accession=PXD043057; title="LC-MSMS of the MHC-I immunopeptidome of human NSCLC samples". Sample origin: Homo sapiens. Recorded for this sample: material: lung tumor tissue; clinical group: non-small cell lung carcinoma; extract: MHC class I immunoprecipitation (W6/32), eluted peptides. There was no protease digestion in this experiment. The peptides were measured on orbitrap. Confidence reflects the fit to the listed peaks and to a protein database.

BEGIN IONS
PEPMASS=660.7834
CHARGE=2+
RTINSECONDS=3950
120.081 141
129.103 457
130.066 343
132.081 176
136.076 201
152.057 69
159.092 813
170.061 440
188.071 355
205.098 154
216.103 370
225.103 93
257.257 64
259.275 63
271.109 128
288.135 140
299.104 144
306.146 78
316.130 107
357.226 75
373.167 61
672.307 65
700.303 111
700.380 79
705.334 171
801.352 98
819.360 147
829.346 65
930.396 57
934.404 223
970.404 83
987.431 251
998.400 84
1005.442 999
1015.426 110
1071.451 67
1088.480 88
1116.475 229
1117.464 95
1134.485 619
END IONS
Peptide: WEANDRNETW (very strong)
Molecular formula: C57H77N17O20; Calculated monoisotopic mass: 1319.5531 Da; Bonds covered: 6 of 9; From protein: DNA dC->dU-editing enzyme APOBEC-3C (APOBEC3C, Q9NRW3); Protein positions: 25-34; Protein's organism: Homo sapiens; Order taken from the database: N4-D5, R6-E8
Assignments: {"205.10": "y1", "306.15": "y2", "705.33": "y5", "934.40": "y7", "1005.44": "y8", "1134.49": "y9", "316.13": "b2", "1015.43": "b8", "1116.48": "b9", "987.43": "y8-H2O", "1117.46": "y9-NH3", "998.40": "b8-NH3", "288.14": "a2", "1088.48": "a9", "159.09": "immonium W"}